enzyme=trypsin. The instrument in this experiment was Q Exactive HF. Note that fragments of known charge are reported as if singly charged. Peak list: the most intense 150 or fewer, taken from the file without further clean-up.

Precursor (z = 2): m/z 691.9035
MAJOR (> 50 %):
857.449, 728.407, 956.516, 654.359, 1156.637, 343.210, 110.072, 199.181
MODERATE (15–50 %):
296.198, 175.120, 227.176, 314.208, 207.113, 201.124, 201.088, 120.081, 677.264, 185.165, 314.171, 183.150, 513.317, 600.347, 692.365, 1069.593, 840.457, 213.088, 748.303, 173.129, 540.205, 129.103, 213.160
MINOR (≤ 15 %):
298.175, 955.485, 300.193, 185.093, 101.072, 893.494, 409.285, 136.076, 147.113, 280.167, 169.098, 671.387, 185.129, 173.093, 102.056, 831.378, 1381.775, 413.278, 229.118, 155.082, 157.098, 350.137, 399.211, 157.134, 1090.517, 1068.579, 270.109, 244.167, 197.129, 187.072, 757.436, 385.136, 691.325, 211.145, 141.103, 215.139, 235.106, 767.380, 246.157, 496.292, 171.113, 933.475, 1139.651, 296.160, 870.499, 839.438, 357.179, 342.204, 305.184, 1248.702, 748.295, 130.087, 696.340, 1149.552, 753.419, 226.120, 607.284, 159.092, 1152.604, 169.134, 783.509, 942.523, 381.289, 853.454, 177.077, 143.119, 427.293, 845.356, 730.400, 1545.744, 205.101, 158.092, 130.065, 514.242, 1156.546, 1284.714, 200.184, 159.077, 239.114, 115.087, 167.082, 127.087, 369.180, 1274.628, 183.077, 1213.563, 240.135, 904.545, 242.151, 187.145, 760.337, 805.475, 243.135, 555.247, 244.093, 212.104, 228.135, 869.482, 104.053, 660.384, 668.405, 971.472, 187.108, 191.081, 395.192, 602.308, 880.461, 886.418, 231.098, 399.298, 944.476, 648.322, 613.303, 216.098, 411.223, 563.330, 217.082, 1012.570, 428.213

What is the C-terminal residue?
That is arginine (R).

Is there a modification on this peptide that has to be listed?
None to report.

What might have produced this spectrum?
* LISLVEGASPQLR - 0.99

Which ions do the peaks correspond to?
y8 = 857.449 | y7 = 728.407 | y9 = 956.516 | y6-NH3 = 654.359 | y11 = 1156.637 | a2 = 199.181 | b3-H2O = 296.198 | y1 = 175.120 | b2 = 227.176 | b3 = 314.208 | internal IS = 201.124 | internal LV-CO = 185.165 | y4 = 513.317 | y5 = 600.347 | y10 = 1069.593 | internal IS-CO = 173.129 | internal LV = 213.160 | internal SLV = 300.193 | internal SP = 185.093 | imm(Q) = 101.072 | b4-H2O = 409.285 | y6 = 671.387 | imm(E) = 102.056 | internal ISLV = 413.278 | internal VE = 229.118 | internal SP-CO = 157.098 | internal EG = 187.072 | y4-NH3 = 496.292 | b9 = 870.499 | y8-H2O = 839.438 | internal VEGA = 357.179 | internal LVE = 342.204 | internal PQ = 226.120 | b4 = 427.293 | y1-NH3 = 158.092 | a2 13C = 200.184 | internal AS = 159.077 | internal SP-H2O = 167.082 | internal QL = 242.151 | a4 = 399.298 | internal GAS = 216.098

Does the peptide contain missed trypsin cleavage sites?
No missed sites.

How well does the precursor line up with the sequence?
The deviation from the calculated m/z of 691.9037 is -0.3 ppm.

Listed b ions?
b2, b3, b4 and b9.

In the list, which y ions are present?
y1, y4, y5, y6, y7, y8, y9, y10 and y11.